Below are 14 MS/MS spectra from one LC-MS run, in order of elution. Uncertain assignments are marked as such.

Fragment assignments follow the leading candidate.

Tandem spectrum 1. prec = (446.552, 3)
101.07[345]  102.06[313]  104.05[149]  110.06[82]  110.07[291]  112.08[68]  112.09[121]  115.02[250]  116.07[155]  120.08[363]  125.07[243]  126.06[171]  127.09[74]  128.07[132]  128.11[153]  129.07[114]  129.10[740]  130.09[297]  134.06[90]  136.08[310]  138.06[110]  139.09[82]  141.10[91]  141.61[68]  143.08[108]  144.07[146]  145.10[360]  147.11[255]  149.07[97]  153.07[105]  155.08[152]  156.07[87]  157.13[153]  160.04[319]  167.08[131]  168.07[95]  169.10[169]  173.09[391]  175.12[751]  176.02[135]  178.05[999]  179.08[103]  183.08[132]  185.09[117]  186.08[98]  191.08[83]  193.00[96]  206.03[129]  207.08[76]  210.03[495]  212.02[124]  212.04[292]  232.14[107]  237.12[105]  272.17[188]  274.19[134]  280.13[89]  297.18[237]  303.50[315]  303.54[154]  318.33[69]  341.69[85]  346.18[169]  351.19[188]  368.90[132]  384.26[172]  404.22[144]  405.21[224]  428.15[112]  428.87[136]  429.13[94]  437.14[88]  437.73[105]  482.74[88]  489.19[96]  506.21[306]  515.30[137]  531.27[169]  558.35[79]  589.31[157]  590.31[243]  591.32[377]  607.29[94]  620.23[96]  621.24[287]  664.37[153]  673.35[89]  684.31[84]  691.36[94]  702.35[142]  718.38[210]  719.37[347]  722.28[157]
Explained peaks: 175.12: y1 +R | 232.14: y2 +G | 346.18: y3 +N | 506.21: y4 +C[Carbamidomethyl] | 621.24: y5 +D | 384.26: b4 | 515.30: b5 +M | 489.19: y4-NH3 | 104.05: imm. M | 112.09: imm. R-NH3
Best match: KALAMTTDC[Carbamidomethyl]NGR
Confidence in the match: 90%
Could also be: none found
Theoretical neutral mass: 1336.6228 Da
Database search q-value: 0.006

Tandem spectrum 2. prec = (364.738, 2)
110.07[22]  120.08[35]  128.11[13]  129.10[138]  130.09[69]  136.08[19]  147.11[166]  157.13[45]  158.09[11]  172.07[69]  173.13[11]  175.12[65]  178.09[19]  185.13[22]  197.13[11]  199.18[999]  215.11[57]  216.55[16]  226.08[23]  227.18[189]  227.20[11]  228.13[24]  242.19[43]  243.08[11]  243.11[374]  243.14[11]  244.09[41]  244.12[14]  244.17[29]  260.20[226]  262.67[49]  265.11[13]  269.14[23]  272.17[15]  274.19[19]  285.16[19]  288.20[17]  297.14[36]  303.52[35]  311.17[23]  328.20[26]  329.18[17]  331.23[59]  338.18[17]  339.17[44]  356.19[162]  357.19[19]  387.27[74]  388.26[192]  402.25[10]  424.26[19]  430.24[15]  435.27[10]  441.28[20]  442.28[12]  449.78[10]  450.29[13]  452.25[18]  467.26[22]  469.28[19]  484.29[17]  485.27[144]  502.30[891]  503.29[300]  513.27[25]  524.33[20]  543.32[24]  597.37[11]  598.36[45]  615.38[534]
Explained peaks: 147.11: y1 +K | 260.20: y2 +L | 331.23: y3 +A | 388.26: y4 +G | 502.30: y5 +N | 615.38: y6 +L | 227.18: b2 +LL | 469.28: b5 +NGA | 129.10: y1-H2O | 130.09: y1-NH3 | 242.19: y2-H2O | 485.27: y5-NH3 | 243.14: y5-NH3(2+) | 598.36: y6-NH3 | 452.25: b5-NH3 | 199.18: a2 | 441.28: a5 | 157.13: int AL-CO | 172.07: int NG | 185.13: int AL | 228.13: int LN | 243.11: int NGA | 285.16: int LNG | 356.19: int LNGA
Best match: LLNGALK
Confidence in the match: 95%
Could also be: none found
Theoretical neutral mass: 727.4592 Da
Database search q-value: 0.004

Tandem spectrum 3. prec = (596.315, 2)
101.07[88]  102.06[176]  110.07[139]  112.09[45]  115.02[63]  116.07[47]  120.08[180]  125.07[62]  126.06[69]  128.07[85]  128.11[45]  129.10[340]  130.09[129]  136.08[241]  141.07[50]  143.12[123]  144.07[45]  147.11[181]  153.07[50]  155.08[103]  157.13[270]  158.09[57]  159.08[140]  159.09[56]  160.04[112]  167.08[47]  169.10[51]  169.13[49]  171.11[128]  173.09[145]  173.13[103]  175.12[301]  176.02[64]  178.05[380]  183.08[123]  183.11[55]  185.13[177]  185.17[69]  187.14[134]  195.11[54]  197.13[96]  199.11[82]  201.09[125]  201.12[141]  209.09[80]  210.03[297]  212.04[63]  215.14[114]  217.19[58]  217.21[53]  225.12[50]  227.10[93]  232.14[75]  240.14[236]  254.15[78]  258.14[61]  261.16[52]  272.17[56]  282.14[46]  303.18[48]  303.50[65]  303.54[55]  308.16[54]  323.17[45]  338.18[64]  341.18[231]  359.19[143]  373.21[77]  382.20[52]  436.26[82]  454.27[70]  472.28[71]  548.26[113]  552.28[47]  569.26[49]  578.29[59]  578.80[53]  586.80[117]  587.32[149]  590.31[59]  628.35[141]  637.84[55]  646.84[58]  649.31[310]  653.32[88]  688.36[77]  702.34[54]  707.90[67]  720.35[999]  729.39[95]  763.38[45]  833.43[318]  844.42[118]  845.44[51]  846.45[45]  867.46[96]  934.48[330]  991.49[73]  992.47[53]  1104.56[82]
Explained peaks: 175.12: y1 +R | 232.14: y2 +G | 303.18: y3 +A | 548.26: y5 +NM | 649.31: y6 +T | 720.35: y7 +A | 833.43: y8 +I | 934.48: y9 +T | 159.08: b2 +GT | 258.14: b3 +V | 359.19: b4 +T | 158.09: y1-NH3 | 702.34: y7-H2O | 141.07: b2-H2O | 240.14: b3-H2O | 341.18: b4-H2O | 454.27: b5-H2O | 112.09: imm. R-NH3
Best match: GTVTIATNMAGR
Confidence in the match: 99%
Could also be: none found
Theoretical neutral mass: 1190.6078 Da
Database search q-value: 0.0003

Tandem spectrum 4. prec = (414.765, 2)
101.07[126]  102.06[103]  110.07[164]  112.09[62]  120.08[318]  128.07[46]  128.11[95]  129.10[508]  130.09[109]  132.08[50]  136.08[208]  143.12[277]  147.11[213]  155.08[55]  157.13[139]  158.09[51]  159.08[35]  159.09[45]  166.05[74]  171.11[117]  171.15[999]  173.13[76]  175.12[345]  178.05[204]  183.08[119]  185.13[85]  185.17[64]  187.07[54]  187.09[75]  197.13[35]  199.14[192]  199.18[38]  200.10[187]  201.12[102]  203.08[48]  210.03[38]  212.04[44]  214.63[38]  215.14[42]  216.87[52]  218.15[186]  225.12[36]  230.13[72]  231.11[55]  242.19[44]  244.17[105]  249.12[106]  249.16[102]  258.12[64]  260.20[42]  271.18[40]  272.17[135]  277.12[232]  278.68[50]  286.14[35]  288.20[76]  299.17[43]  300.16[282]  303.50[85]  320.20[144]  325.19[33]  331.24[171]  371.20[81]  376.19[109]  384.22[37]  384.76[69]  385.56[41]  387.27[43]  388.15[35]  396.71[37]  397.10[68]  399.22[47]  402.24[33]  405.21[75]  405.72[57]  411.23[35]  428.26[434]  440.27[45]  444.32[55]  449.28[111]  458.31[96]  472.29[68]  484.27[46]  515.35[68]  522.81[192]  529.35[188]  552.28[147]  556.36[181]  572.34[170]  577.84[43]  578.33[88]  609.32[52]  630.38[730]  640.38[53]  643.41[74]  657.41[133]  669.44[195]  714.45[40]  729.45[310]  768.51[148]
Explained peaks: 147.11: y1 +K | 218.15: y2 +A | 331.24: y3 +L | 444.32: y4 +I | 515.35: y5 +A | 630.38: y6 +D | 729.45: y7 +V | 199.14: b2 +VV | 129.10: y1-H2O | 130.09: y1-NH3 | 201.12: y2-NH3 | 171.15: a2 | 286.14: int VDA | 300.16: int DAI
Best match: VVDAILAK
Confidence in the match: 98%
Could also be: none found
Theoretical neutral mass: 827.5117 Da
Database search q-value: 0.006
Probable second peptide in the scan: AQFEVIKPGVR [z=3] - 175.12: y1 | 200.10: b2 | 428.26: y4 | 556.36: y5 | 669.44: y6 | 768.51: y7

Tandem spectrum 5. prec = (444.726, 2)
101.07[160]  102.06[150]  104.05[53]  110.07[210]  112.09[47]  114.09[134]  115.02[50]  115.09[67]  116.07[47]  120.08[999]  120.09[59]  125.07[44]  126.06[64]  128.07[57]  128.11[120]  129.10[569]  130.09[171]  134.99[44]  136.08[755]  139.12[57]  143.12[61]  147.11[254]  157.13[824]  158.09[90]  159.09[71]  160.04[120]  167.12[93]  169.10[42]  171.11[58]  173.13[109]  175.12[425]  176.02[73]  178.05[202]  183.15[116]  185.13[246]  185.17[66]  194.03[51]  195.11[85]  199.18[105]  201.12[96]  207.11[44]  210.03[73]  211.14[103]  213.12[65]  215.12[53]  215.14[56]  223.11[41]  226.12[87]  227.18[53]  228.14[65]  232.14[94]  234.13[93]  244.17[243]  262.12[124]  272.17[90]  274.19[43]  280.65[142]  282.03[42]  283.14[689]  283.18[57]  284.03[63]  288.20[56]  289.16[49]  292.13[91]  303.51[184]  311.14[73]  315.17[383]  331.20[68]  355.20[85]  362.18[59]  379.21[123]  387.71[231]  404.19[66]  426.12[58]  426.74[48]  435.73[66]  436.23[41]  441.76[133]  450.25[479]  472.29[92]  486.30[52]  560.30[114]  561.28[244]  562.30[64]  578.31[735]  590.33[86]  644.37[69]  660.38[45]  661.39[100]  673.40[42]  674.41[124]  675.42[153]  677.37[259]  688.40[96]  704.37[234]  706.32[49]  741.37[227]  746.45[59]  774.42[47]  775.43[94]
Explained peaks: 175.12: y1 +R | 232.14: y2 +G | 379.21: y3 +F | 450.25: y4 +A | 578.31: y5 +Q | 741.37: y6 +Y | 311.14: b2 +FY | 158.09: y1-NH3 | 215.12: y2-NH3 | 362.18: y3-NH3 | 561.28: y5-NH3 | 283.14: a2 | 101.07: imm. Q | 112.09: imm. R-NH3 | 120.08: imm. F | 136.08: imm. Y
Best match: FYQAFGR
Confidence in the match: 95%
Could also be: none found
Theoretical neutral mass: 887.4290 Da
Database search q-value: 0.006

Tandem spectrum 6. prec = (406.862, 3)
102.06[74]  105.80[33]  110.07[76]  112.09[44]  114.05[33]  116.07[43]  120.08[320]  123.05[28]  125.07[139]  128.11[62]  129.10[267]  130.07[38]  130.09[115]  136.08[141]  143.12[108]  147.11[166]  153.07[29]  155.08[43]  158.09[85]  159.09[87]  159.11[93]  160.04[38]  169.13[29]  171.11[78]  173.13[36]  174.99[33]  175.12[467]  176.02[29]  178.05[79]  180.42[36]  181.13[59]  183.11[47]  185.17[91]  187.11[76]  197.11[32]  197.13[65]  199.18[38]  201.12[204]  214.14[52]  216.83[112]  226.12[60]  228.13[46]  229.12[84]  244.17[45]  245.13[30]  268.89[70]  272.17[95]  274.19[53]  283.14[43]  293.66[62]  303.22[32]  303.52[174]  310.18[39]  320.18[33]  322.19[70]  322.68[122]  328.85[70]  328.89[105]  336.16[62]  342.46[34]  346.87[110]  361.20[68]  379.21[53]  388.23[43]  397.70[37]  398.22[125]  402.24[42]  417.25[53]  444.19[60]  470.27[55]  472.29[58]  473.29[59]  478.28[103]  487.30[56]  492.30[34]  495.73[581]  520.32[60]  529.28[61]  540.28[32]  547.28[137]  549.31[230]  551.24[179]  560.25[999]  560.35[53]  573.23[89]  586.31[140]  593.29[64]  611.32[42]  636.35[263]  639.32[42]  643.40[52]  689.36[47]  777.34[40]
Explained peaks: 175.12: y1 +R | 361.20: y2 +W | 547.28: y3 +W | 777.34: y5 +DD | 495.73: y7(2+) +GR | 560.25: y8(2+) +E | 229.12: b2 +VE | 158.09: y1-NH3 | 551.24: y8-H2O(2+) | 201.12: a2 | 102.06: imm. E | 112.09: imm. R-NH3 | 159.09: imm. W
Best match: VEGRDDWWR
Confidence in the match: 90%
Could also be: none found
Theoretical neutral mass: 1217.5578 Da
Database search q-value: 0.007

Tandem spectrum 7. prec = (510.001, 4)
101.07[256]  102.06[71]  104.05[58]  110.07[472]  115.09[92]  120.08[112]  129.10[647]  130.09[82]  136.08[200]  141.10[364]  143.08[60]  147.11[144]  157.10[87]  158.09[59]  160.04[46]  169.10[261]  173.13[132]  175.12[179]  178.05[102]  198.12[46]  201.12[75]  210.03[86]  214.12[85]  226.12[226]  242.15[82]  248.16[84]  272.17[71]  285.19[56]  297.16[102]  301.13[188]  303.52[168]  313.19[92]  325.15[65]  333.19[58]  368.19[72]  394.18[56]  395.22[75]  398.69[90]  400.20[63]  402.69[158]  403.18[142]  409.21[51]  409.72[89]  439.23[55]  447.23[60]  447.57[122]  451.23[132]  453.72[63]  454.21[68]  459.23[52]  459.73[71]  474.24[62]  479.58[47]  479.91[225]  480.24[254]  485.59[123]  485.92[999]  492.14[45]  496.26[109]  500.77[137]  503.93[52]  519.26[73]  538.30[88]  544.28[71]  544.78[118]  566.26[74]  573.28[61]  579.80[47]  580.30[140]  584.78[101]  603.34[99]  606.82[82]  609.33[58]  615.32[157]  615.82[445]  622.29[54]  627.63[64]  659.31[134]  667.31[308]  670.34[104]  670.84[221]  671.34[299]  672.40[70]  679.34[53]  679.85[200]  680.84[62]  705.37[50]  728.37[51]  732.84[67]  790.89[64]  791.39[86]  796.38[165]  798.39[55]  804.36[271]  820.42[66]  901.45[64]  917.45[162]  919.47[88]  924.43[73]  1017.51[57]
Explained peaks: 175.12: y1 +R | 333.19: y3 +TG | 496.26: y4 +Y | 659.31: y5 +Y | 796.38: y6 +H | 398.69: y6(2+) | 924.43: y7 +Q | 519.26: y8(2+) +I | 584.78: y9(2+) +M | 790.89: y13(2+) | 573.28: y14(3+) +H | 627.63: y15(3+) +Y | 157.10: b2 +GV | 798.39: b7 | 158.09: y1-NH3 | 453.72: y7-H2O(2+) | 454.21: y7-NH3(2+) | 732.84: y12-NH3(2+) | 680.84: b12-H2O(2+) | 129.10: a2 | 400.20: int VYH | 101.07: imm. Q | 104.05: imm. M | 110.07: imm. H | 136.08: imm. Y | 791.39: y13(2+) iso1
Best match: GVYHVQNAMIQHYYTGR
Confidence in the match: 99%
Could also be: none found
Theoretical neutral mass: 2035.9687 Da
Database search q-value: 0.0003
Probable second peptide in the scan: APQAAAVIHTDFER [z=3] - 169.10: b2 | 297.16: b3 | 368.19: b4 | 439.23: b5 | 451.23: y3 | 566.26: y4 | 667.31: y5 | 804.36: y6 | 917.45: y7

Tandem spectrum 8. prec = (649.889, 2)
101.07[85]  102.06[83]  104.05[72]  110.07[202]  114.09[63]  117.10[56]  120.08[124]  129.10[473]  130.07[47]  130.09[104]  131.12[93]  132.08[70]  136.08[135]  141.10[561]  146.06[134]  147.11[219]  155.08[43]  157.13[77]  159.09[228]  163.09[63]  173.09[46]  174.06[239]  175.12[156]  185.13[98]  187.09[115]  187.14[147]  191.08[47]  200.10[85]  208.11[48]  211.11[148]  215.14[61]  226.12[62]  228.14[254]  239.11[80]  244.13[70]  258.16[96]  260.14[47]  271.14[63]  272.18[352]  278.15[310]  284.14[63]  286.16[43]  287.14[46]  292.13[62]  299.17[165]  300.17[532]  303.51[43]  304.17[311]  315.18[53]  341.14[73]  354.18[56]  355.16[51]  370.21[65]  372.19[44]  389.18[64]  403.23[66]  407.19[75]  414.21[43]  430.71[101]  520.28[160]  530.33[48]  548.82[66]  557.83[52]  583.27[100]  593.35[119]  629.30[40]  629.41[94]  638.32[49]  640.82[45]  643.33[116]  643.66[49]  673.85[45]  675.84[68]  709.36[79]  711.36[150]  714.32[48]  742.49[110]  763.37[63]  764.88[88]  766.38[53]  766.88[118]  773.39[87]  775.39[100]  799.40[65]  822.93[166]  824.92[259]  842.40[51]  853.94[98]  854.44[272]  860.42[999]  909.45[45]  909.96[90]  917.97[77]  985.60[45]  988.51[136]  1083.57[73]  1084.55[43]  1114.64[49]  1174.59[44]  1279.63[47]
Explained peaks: 175.12: y1 +R | 530.33: y4 +ELI | 629.41: y5 +V | 742.49: y6 +L | 985.60: y8 +DK | 1114.64: y9 +E | 557.83: y9(2+) | 593.35: y10(2+) +A | 185.13: b2 +IA | 548.82: y9-H2O(2+) | 157.13: a2 | 102.06: imm. E
Best match: IAEDKLVELIR
Confidence in the match: 90%
Could also be: none found
Theoretical neutral mass: 1297.7606 Da
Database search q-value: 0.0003

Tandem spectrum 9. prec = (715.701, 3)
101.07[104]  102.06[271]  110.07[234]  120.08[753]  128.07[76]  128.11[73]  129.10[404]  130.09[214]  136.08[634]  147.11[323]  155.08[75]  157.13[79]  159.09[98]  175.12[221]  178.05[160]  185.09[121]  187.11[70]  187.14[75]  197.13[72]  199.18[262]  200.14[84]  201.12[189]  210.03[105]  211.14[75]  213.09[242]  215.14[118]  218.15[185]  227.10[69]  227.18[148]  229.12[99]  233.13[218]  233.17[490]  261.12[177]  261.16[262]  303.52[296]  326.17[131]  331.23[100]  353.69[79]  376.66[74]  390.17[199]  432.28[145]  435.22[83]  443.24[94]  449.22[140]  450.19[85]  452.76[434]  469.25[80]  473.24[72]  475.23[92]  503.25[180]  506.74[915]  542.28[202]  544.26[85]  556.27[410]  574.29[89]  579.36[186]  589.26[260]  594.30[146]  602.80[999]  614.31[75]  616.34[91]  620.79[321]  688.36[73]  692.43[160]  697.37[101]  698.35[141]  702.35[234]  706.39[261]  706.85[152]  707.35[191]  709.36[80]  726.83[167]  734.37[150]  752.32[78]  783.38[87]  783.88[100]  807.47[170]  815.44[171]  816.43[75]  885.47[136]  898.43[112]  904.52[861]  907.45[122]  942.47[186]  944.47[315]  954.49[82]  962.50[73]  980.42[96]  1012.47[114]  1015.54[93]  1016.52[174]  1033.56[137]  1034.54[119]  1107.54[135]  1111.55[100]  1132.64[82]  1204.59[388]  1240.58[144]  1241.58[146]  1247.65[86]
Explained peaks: no ion series assigned
Best match: unidentified

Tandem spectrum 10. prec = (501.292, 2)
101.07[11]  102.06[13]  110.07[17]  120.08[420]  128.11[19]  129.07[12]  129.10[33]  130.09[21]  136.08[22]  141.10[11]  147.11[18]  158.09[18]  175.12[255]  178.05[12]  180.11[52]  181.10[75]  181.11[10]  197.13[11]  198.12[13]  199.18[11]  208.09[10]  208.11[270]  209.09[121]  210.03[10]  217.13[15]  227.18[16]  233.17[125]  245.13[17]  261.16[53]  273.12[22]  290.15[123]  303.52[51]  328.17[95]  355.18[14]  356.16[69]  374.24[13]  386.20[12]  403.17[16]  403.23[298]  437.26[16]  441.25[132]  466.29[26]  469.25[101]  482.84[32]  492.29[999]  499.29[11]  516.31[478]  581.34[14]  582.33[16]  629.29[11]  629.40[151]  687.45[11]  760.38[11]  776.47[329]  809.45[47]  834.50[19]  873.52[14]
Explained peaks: 175.12: y1 +R | 290.15: y2 +D | 403.23: y3 +I | 516.31: y4 +L | 629.40: y5 +L | 776.47: y6 +F | 873.52: y7 +P | 437.26: y7(2+) | 158.09: y1-NH3 | 273.12: y2-NH3 | 386.20: y3-NH3 | 499.29: y4-NH3 | 208.11: b2-H2O | 209.09: b2-NH3 | 355.18: b3-H2O | 356.16: b3-NH3 | 469.25: b4-NH3 | 581.34: b5-H2O | 582.33: b5-NH3 | 809.45: b7-H2O | 101.07: a1 | 198.12: a2 | 492.29: prec-H2O(2+) | 199.18: int LL-CO | 217.13: int PF-CO | 227.18: int LL | 233.17: int FL-CO | 245.13: int PF | 261.16: int FL | 374.24: int FLL | 120.08: imm. F
Best match: QPFLLIDR
Confidence in the match: 99%
Could also be: none found
Theoretical neutral mass: 1000.5706 Da
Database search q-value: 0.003

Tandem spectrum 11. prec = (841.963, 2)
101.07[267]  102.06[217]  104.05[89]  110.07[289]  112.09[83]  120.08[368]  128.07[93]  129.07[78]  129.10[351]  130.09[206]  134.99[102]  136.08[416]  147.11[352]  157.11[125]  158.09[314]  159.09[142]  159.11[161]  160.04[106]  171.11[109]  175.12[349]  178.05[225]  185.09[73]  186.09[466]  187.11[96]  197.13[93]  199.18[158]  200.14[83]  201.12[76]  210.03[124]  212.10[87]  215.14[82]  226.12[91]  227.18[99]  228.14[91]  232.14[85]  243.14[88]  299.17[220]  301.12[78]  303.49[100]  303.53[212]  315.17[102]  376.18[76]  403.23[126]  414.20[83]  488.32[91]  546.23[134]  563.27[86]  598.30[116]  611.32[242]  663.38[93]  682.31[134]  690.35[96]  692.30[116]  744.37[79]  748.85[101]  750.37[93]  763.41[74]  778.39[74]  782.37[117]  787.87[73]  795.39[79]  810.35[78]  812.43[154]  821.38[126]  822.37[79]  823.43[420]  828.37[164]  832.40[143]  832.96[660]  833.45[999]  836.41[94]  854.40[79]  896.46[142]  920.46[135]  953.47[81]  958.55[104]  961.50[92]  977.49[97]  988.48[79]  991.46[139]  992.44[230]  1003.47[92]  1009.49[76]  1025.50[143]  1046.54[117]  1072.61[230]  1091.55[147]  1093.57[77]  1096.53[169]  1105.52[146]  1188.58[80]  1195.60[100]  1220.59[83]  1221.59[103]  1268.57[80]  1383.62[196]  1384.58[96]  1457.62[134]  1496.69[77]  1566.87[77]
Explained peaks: 175.12: y1 +R | 488.32: y4 +ILS | 1072.61: y9 | 611.32: b5 | 854.40: b7 +NE | 953.47: b8 +V | 1195.60: b10 +IE | 598.30: b10(2+) | 157.11: y1-H2O | 158.09: y1-NH3 | 832.96: prec-H2O(2+) | 833.45: prec-NH3(2+) | 102.06: imm. E | 112.09: imm. R-NH3
Best match: RPLEDNEVIEILSR
Confidence in the match: 90%
Could also be: none found
Theoretical neutral mass: 1681.8999 Da
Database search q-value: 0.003

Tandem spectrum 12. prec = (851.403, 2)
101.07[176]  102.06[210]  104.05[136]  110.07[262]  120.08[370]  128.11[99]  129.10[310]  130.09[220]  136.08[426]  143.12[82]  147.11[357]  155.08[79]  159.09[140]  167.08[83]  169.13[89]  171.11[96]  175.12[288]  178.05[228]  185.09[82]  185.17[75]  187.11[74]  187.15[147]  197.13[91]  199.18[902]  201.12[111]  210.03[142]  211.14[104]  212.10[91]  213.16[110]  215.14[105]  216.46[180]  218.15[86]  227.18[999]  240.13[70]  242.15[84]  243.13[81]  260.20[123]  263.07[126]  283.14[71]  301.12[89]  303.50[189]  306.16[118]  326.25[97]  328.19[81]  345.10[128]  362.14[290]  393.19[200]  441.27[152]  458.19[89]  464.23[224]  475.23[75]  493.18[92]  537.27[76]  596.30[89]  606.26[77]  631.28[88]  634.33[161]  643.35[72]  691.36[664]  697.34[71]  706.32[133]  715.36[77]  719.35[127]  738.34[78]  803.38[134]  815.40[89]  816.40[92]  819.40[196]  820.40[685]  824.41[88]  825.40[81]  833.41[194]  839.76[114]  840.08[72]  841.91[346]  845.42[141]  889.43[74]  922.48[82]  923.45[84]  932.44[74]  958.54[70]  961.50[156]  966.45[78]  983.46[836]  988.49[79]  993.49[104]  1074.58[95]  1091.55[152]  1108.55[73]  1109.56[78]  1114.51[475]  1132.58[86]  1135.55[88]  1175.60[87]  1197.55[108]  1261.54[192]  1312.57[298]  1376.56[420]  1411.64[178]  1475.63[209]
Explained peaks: 175.12: y1 +R | 306.16: y2 +M | 393.19: y3 +S | 464.23: y4 +A | 634.33: y6 +GL | 691.36: y7 +G | 820.40: y8 +E | 983.46: y9 +Y | 1114.51: y10 +M | 1261.54: y11 +M[Oxidation] | 631.28: y11(2+) | 1376.56: y12 +D | 1475.63: y13 +V | 227.18: b2 +LI | 326.25: b3 +V | 441.27: b4 +D | 719.35: b6 +M[Oxidation]M | 803.38: y8-NH3 | 1197.55: y11-CH4SO | 1312.57: y12-CH4SO | 1411.64: y13-CH4SO | 199.18: a2 | 819.40: prec-CH4SO(2+) | 143.12: int GL-CO | 171.11: int GL | 185.17: int IV-CO | 213.16: int IV | 242.15: int GLA | 263.07: int DM[Oxidation] | 362.14: int VDM[Oxidation] | 493.18: int VDM[Oxidation]M | 102.06: imm. E | 104.05: imm. M | 136.08: imm. Y
Best match: LIVDM[Oxidation]MYEGGLASMR
Confidence in the match: 95%
Could also be: none found
Theoretical neutral mass: 1700.7936 Da
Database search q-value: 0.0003

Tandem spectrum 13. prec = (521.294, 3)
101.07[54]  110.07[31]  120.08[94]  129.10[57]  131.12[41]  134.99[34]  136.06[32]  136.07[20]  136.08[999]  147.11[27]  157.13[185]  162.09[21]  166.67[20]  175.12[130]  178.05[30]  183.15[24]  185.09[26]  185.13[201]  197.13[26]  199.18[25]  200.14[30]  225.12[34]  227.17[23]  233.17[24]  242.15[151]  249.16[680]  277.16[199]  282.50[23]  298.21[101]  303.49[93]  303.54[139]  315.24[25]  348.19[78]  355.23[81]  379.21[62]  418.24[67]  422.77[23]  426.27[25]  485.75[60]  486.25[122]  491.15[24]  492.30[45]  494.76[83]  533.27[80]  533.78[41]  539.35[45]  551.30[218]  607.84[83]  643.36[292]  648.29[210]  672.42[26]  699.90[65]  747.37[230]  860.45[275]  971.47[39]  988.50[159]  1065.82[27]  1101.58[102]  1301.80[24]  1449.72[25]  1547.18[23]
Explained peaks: 147.11: y1 +K | 988.50: y8 | 494.76: y8(2+) | 551.30: y9(2+) +I | 607.84: y10(2+) +L | 643.36: y11(2+) +A | 277.16: b2 +LY | 348.19: b3 +A | 129.10: y1-H2O | 242.15: y4-H2O(2+) | 485.75: y8-H2O(2+) | 486.25: y8-NH3(2+) | 249.16: a2 | 157.13: int AL-CO | 185.13: int AL | 199.18: int LI-CO | 227.17: int LI | 298.21: int ALI | 136.08: imm. Y
Best match: LYALIRESDPKEK
Confidence in the match: 80%
Could also be: none found

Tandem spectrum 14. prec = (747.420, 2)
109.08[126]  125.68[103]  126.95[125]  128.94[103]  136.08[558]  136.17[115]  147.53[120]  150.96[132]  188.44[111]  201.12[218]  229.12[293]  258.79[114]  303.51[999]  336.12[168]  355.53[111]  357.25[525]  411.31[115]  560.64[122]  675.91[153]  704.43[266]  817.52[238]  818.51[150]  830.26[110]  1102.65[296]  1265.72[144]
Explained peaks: 357.25: y3 +PLK | 704.43: y6 +FSL | 817.52: y7 +L | 1102.65: y10 +GDL | 1265.72: y11 +Y | 229.12: b2 +LD | 201.12: a2 | 336.12: int DYG | 136.08: imm. Y
Best match: LDYGDLLFSLPLK
Confidence in the match: 90%
Could also be: none found
Theoretical neutral mass: 1492.8177 Da
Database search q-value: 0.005

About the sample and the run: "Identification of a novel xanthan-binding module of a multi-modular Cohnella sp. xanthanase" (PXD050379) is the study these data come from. Sampled organism(s): Cohnella sp. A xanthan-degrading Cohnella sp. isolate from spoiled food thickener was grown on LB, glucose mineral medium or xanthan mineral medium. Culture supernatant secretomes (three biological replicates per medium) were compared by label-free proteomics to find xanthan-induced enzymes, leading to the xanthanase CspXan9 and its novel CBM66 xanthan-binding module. Sample details: strain: 56 VKM B-36720; genome: JAZDQE000000000; material: culture supernatant (secretome); extract: in-gel tryptic digest. The peptides come from proteins digested with trypsin. Peptides were fragmented with HCD and the spectra were recorded on Q Exactive HF.